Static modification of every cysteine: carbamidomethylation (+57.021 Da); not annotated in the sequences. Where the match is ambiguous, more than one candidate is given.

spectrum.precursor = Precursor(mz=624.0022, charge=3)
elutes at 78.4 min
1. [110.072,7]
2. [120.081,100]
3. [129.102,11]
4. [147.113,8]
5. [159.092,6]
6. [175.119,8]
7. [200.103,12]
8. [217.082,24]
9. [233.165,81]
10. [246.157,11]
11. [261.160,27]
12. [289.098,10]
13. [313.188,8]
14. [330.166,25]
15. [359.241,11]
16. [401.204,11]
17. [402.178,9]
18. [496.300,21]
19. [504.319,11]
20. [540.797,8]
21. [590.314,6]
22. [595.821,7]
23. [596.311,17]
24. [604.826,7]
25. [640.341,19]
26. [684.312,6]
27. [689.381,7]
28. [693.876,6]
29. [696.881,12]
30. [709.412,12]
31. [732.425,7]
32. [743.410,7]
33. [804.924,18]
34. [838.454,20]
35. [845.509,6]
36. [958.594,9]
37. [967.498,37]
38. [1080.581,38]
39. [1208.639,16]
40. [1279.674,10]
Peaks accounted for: 175.119 y1 +R | 246.157 y2 +A | 359.241 y3 +L | 496.300 y4 +H | 709.412 y6 +NV | 838.454 y7 +E | 967.498 y8 +E | 1080.581 y9 +L | 540.797 y9^2 | 1208.639 y10 +Q | 604.826 y10^2 | 1279.674 y11 +A | 640.341 y11^2 | 696.881 y12^2 +L | 804.924 y14^2 +SE | 261.160 b2 +FL | 590.314 b5 +SEL | 595.821 y10-H2O^2 | 596.311 y10-NH3^2 | 233.165 a2 | 200.103 internal AQ | 217.082 internal SE | 313.188 internal LAQ | 330.166 internal LSE | 401.204 internal SELA | 110.072 immonium H | 120.081 immonium F
Peptide matches:
#1 FLSELAQLEENVHLAR via the M+1 peak - fairly confident, 90%
Elemental formula: C83H133N23O26
Calculated mass: 1867.9792 Da
Matched intensity: 85%
Order not fixed by the main ion series: F1-L2, S3-E4, N11-V12

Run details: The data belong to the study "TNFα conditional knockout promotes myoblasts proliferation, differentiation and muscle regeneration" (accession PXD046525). The origin of the sample is Mus musculus. Recorded for this sample: material: primary myoblasts; genotype: floxed control (Tnf flox); time: 2 days differentiation; extract: cytoplasmic protein fraction. Enzyme used for proteolysis: trypsin. Which instrument and fragmentation? Orbitrap Exploris 480 and HCD.